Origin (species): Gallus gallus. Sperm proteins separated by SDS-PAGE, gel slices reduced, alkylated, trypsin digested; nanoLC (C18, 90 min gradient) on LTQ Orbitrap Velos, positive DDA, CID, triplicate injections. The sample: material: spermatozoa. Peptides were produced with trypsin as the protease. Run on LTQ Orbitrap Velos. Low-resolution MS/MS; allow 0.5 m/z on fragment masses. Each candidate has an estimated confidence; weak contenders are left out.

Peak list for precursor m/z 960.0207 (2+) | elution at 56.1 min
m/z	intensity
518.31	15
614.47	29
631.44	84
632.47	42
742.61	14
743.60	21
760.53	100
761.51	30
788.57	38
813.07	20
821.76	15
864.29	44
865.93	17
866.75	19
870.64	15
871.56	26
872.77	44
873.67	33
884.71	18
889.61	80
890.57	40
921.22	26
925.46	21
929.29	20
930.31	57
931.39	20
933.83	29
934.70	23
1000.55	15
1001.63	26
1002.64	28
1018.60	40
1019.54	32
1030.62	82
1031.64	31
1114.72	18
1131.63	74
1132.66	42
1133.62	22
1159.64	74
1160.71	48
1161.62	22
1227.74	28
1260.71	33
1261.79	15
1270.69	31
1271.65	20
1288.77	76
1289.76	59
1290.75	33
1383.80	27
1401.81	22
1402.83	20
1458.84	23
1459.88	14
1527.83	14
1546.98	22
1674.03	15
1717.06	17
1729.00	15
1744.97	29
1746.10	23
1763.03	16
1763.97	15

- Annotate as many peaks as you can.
    760.53 y7
  631.44 y6
  1030.62 b8
  889.61 y8
  1288.77 b10
  1131.63 y10
  1159.64 b9
  1289.76 b10 isotope
  1160.71 b9 isotope
  1132.66 y10 isotope
  890.57 y8 isotope
  1018.60 y9
  788.57 b6
  1019.54 y9 isotope
  1270.69 b10-H2O
  1031.64 b8 isotope
  761.51 y7 isotope
  1744.97 b15
  614.47 y6-NH3 or b5-H2O
  1002.64 a8
  1383.80 b11-H2O or y12-NH3
  1001.63 y9-NH3
  871.56 y8-H2O
  1746.10 b15 isotope
  1458.84 b12
  1401.81 b11
  1271.65 b10-H2O isotope
  1402.83 b11 isotope
  884.71 b7-NH3
  1114.72 y10-NH3
  1717.06 a15
  518.31 y5
  1674.03 b14
  821.76 y14++
  1000.55 y9-H2O
  1459.88 b12 isotope
  1527.83 b13-H2O

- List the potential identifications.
  #1 YNQLLRIEEELGSKAR - very strong

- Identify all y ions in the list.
  y5, y6, y7, y8, y9, y10 and y14.